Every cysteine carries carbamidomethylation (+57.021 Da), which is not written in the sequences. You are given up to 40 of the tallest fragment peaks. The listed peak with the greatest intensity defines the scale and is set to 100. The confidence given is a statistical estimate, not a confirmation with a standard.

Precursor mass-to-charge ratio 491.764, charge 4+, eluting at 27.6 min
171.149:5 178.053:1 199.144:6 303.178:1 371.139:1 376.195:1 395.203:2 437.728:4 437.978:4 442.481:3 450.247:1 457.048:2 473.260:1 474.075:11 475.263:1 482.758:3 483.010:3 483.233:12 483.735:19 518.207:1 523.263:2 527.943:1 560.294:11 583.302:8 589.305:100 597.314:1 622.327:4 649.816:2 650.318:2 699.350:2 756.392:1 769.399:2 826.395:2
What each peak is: y4 = 376.195; y5 +F = 523.263; y8²⁺ +HLT = 437.728; y11³⁺ +AHT = 395.203; y12²⁺ +D = 649.816; y13²⁺ +V = 699.350; y15³⁺ +AL = 527.943; y16³⁺ +P = 560.294; y17³⁺ +S = 589.305; y18³⁺ +V = 622.327; b2 +VV = 199.144; b18³⁺ = 597.314; y11-H2O²⁺ = 583.302; a2 = 171.149; y12²⁺+i = 650.318
Match: VVSPALVDAHTHLTFGGSR, 0.99
Modified residues: none
Formula: C87H138N26O26
Explained intensity: 68%
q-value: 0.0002
Protein: Imidazolonepropionase (hutI, P64417)
Measured neutral mass: 1963.027 Da
Residues the ladder does not order: A5-L6, A9-T11, H12-T14, G16-S18

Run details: The sample was prepared from Staphylococcus aureus. Recorded for this sample: strain: USA300 JE2; material: cells; medium: tryptic soy agar with 100 mM MgCl2; time: 24 h growth; extract: streptavidin enrichment of probe-labelled proteins. Proteolysis: trypsin. Instrument and fragmentation method: LTQ Orbitrap, CID.